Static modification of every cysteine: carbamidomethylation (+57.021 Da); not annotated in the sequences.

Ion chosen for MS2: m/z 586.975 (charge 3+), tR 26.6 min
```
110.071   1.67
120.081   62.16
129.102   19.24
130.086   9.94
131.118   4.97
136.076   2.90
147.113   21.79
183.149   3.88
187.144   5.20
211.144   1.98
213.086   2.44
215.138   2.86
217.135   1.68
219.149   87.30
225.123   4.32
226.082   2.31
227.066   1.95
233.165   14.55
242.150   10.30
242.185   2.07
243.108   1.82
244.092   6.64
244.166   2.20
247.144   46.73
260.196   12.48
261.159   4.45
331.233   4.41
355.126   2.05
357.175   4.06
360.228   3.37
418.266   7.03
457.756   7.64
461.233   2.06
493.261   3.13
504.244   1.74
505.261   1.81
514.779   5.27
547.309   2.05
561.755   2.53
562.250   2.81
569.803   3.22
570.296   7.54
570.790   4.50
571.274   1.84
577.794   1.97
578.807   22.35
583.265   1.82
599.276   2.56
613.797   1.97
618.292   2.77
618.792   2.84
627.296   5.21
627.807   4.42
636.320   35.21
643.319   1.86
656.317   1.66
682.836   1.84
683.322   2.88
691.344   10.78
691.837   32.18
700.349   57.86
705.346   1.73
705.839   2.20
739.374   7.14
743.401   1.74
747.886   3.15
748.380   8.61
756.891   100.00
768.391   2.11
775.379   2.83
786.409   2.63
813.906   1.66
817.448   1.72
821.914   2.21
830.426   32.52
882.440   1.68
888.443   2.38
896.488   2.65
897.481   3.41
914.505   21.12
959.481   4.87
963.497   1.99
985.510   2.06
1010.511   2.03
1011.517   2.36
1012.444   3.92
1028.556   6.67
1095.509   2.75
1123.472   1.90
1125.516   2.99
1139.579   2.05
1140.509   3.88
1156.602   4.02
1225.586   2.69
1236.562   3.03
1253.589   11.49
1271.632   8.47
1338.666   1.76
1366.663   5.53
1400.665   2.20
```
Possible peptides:
1. VFLQDQNPNRESALK (confident, 99%)
Mods: none
Chemical formula: C76H123N23O25
Monoisotopic mass: 1757.9060 Da
Explained intensity: 81%
Residues the ladder does not order: N9-R10
Interpreted peaks: 120.08 -> immonium F; 129.10 -> y1-H2O; 130.09 -> y1-NH3; 147.11 -> y1; 219.15 -> a2; 233.17 -> int. FL-CO; 242.15 -> int. LQ; 242.19 -> y2-H2O; 243.11 -> int. QN; 244.09 -> int. QD; 247.14 -> b2; 260.20 -> y2; 261.16 -> int. FL; 331.23 -> y3; 357.18 -> int. LQD; 360.23 -> b3; 418.27 -> y4; 457.76 -> y8 2+; 504.24 -> int. FLQD; 514.78 -> y9 2+; 547.31 -> y5; 569.80 -> y10-H2O 2+; 570.30 -> y10-NH3 2+; 578.81 -> y10 2+; 627.81 -> y11-NH3 2+; 636.32 -> y11 2+; 691.34 -> y12-H2O 2+; 691.84 -> y12-NH3 2+; 700.35 -> y12 2+; 705.84 -> b12-H2O 2+; 747.89 -> y13-H2O 2+; 748.38 -> y13-NH3 2+; 756.89 -> y13 2+; 817.45 -> y7; 821.91 -> y14-NH3 2+; 830.43 -> y14 2+; 896.49 -> y8-H2O; 897.48 -> y8-NH3; 914.51 -> y8; 1011.52 -> y9-NH3; 1028.56 -> y9; 1139.58 -> y10-NH3; 1156.60 -> y10; 1271.63 -> y11

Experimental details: Conditions of this sample: run type: standard. Fragmented by HCD. Origin: chemical peptide synthesis.